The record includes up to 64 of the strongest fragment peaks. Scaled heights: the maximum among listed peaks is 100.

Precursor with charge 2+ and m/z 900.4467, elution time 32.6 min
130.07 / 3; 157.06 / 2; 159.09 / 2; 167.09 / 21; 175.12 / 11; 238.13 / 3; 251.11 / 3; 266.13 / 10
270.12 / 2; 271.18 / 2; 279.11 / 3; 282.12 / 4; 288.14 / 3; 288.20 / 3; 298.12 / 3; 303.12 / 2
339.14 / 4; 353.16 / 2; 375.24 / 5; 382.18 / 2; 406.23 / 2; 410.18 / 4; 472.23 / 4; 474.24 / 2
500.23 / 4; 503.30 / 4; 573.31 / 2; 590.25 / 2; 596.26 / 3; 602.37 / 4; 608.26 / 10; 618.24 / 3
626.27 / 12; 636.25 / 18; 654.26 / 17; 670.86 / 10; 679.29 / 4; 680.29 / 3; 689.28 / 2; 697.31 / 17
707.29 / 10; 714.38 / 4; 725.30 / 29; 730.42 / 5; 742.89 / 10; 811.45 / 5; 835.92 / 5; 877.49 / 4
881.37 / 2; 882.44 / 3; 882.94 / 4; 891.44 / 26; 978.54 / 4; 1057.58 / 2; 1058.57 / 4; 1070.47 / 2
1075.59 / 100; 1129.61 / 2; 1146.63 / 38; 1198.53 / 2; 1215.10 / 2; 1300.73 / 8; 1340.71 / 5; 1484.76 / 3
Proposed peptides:
1. EWGSH(cam)APTFQVQSIR: 90%
Modifications: carbamidomethylation on H5; Chemical formula: C80H118N24O24; Intensity explained: 80%; Bond coverage: 14 of 14; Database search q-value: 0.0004; From protein: Beta-crystallin A4 (CRYBA4, P53673); Organism: Homo sapiens; Measured neutral mass: 1798.879 Da; Order not fixed by the main ion series: none
Assigned peaks:
159.09 → imm W
175.12 → y1
238.13 → internal H(cam)A-CO
266.13 → internal H(cam)A
271.18 → y2-NH3
282.12 → internal SH(cam)
288.14 → a2
288.20 → y2
298.12 → b2-H2O
339.14 → internal GSH(cam)
353.16 → internal SH(cam)A
375.24 → y3
410.18 → internal GSH(cam)A
474.24 → internal PTFQ
503.30 → y4
573.31 → internal PTFQV
602.37 → y5
626.27 → a5
636.25 → b5-H2O
654.26 → b5
670.86 → y11^2
697.31 → a6
707.29 → b6-H2O
714.38 → y12^2
725.30 → b6
730.42 → y6
742.89 → y13^2
835.92 → y14^2
877.49 → y7
891.44 → p-H2O^2
978.54 → y8
1057.58 → y9-H2O
1058.57 → y9-NH3
1070.47 → b9
1075.59 → y9
1129.61 → y10-NH3
1146.63 → y10
1198.53 → b10
1340.71 → y11
1484.76 → y13

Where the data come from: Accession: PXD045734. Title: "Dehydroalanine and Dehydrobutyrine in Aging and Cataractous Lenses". The sample comes from Homo sapiens. Experimental condition: material: lens fiber cells; extract: urea-insoluble fraction. enzyme=trypsin. Spectra from Q Exactive, fragmentation method HCD.